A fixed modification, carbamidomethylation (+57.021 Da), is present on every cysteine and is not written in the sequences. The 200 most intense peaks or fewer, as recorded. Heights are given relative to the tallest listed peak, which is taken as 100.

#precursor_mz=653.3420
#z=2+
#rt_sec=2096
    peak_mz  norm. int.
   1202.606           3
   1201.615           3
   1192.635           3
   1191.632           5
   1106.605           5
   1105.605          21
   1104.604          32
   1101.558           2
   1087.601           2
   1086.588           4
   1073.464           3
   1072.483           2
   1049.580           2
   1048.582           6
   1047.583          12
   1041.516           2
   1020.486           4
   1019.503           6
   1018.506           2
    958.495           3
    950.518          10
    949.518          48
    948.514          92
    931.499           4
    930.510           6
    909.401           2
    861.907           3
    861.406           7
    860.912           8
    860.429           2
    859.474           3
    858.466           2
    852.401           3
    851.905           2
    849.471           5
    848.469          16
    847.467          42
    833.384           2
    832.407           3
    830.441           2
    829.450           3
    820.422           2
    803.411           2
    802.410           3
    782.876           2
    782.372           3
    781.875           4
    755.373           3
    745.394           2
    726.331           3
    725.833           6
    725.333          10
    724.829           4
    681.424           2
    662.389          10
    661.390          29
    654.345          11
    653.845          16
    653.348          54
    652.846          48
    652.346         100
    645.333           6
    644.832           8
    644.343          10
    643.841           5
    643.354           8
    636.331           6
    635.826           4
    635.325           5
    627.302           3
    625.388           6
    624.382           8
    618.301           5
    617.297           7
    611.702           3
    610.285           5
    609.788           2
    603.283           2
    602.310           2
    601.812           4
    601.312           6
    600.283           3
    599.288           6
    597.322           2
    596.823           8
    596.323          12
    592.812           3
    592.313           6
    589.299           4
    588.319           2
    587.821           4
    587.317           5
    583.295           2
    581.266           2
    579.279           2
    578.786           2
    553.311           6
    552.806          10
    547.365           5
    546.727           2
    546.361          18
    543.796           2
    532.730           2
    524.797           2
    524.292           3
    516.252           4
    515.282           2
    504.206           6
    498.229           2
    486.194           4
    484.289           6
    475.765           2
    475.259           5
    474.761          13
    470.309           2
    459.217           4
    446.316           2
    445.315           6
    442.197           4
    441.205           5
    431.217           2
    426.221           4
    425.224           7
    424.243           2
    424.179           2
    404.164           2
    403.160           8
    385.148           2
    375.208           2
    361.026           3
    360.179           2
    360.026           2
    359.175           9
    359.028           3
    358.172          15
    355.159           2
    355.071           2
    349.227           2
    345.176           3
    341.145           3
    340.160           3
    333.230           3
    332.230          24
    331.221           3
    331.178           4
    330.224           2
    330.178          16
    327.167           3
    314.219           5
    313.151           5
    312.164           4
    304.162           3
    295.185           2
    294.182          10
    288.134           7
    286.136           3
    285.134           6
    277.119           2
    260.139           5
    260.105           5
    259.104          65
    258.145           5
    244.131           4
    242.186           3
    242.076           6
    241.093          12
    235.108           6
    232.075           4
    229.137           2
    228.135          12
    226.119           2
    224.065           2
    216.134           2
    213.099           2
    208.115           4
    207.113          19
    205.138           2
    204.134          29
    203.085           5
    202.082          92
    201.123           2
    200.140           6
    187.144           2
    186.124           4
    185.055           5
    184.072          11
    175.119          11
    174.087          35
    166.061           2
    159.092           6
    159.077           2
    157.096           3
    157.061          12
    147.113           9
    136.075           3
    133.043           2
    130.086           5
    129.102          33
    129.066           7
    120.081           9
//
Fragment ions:
| m/z | ion |
|---|---|
| 147.11 | y1 |
| 204.13 | y2 |
| 332.23 | y3 |
| 445.32 | y4 |
| 546.36 | y5 |
| 661.39 | y6 |
| 847.47 | y7 |
| 948.51 | y8 |
| 474.76 | y8++ |
| 1047.58 | y9 |
| 524.29 | y9++ |
| 1104.60 | y10 |
| 552.81 | y10++ |
| 1191.63 | y11 |
| 596.32 | y11++ |
| 202.08 | b2 |
| 259.10 | b3 |
| 358.17 | b4 |
| 459.22 | b5 |
| 129.10 | y1-H2O |
| 130.09 | y1-NH3 |
| 186.12 | y2-H2O |
| 314.22 | y3-H2O |
| 829.45 | y7-H2O |
| 830.44 | y7-NH3 |
| 930.51 | y8-H2O |
| 1086.59 | y10-H2O |
| 543.80 | y10-H2O++ |
| 587.32 | y11-H2O++ |
| 184.07 | b2-H2O |
| 185.06 | b2-NH3 |
| 241.09 | b3-H2O |
| 242.08 | b3-NH3 |
| 340.16 | b4-H2O |
| 341.15 | b4-NH3 |
| 441.21 | b5-H2O |
| 442.20 | b5-NH3 |
| 174.09 | a2 |
| 330.18 | a4 |
| 644.34 | prec-H2O++ |
| 644.83 | prec-NH3++ |
| 653.35 | prec++ |
| 157.10 | int(GV) |
| 201.12 | int(VT) |
| 226.12 | int(SGV-H2O) |
| 242.19 | int(LK) |
| 244.13 | int(SGV) |
| 258.15 | int(GVT) |
| 260.14 | int(TW-CO) |
| 288.13 | int(TW) |
| 345.18 | int(SGVT) |
| 385.15 | int(TWD-H2O) |
| 403.16 | int(TWD) |
| 504.21 | int(TWDT) |
| 159.09 | immonium W |
| 203.09 | b2 M+1 |
| 205.14 | y2 M+1 |
| 260.11 | b3 M+1 |
| 331.18 | a4 M+1 |
| 333.23 | y3 M+1 |
| 404.16 | int(TWD) M+1 |
| 446.32 | y4 M+1 |
| 475.26 | y8++ M+1 |
| 475.77 | y8++ M+2 |
| 524.80 | y9++ M+1 |
| 547.37 | y5 M+1 |
| 553.31 | y10++ M+1 |
| 587.82 | y11-H2O++ M+1 |
| 588.32 | y11-H2O++ M+2 |
| 596.82 | y11++ M+1 |
| 597.32 | y11++ M+2 |
| 645.33 | prec-NH3++ M+1 |
| 653.85 | prec++ M+1 |
| 654.35 | prec++ M+2 |
| 662.39 | y6 M+1 |
| 848.47 | y7 M+1 |
| 849.47 | y7 M+2 |
| 949.52 | y8 M+1 |
| 950.52 | y8 M+2 |
| 1048.58 | y9 M+1 |
| 1049.58 | y9 M+2 |
| 1087.60 | y10-H2O M+1 |
| 1105.61 | y10 M+1 |
| 1106.61 | y10 M+2 |
| 1192.64 | y11 M+1 |
Candidates, best first:
- NSGVTWDTLKGK (prob. 0.99)
PTMs: none
Mass error: -2.3 ppm
Bond coverage: 11 of 11
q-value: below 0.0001
Precursor neutral mass: 1304.669 Da
Residues the ladder does not order: none

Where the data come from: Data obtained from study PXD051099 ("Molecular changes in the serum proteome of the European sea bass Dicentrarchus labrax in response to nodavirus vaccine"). Sample species: Dicentrarchus labrax. Sample conditions: material: blood serum. Peptides were produced with trypsin as the protease. Source instrument: Orbitrap Exploris 480.